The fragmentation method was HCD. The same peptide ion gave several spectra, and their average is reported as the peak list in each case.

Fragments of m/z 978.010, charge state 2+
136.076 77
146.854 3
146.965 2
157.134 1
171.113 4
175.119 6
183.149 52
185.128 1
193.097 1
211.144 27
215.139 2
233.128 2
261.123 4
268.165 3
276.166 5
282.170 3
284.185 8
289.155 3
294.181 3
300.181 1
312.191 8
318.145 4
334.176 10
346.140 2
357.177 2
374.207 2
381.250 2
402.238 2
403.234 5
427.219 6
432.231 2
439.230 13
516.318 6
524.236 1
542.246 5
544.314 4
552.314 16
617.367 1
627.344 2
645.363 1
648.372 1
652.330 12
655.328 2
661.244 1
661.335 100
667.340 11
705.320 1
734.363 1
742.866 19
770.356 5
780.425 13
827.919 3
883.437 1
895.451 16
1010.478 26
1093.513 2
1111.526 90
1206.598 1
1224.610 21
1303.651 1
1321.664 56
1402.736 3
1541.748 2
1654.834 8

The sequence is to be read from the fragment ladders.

A precursor at m/z 978.010 with charge 2+ means a neutral mass of 1954.005 Da.

In the y series, reading runs from the C-terminus and begins at water plus a proton (19.018):
y1 175.119: +156.101 = R
y2 276.166: +101.047 = T
y3 439.230: +163.064 = Y
y4 552.314: +113.084 = L/I
y5 667.340: +115.026 = D
y6 780.425: +113.085 = L/I
y7 895.451: +115.026 = D
y8 1010.478: +115.027 = D
y9 1111.526: +101.048 = T
y10 1224.610: +113.084 = L/I
y11 1321.664: +97.054 = P
y13 1541.748: +220.084 = possibly G + Y (order not shown)
y14 1654.834: +113.086 = L/I
The gap from the last y ion to the whole peptide (MH+) is 300.18, which corresponds to a stretch that the mass alone does not identify

Combined: (300.18 Da)L(220.084 Da)PLTDDLDLYTR. These steps give only the mass of each gap. Mass does not tell L from I, so L stands for either.

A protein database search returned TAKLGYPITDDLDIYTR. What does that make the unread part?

300.18 Da is TAK, whose residues add up to 300.180.
220.084 Da is GY, whose residues add up to 220.085.
The peptide's calculated mass is 1954.005 Da.

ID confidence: 0.99
Annotated peaks: 136.076 is immonium Y; 171.113 is internal-LG; 175.119 is y1; 183.149 is internal-PI-CO; 211.144 is internal-PI; 215.139 is internal-IT; 233.128 is internal-YP-CO; 261.123 is internal-YP; 276.166 is y2; 294.181 is internal-PIT-H2O; 312.191 is internal-PIT; 318.145 is internal-GYP; 334.176 is internal-LGY; 374.207 is internal-YPI; 427.219 is internal-PITD; 439.230 is y3; 542.246 is internal-PITDD; 552.314 is y4; 652.330 is y11-H2O^2; 655.328 is internal-PITDDL; 661.335 is y11^2; 667.340 is y5; 742.866 is y12^2; 780.425 is y6; 827.919 is y14^2; 895.451 is y7; 1010.478 is y8; 1093.513 is y9-H2O; 1111.526 is y9; 1206.598 is y10-H2O; 1224.610 is y10; 1303.651 is y11-H2O; 1321.664 is y11; 1541.748 is y13; 1654.834 is y14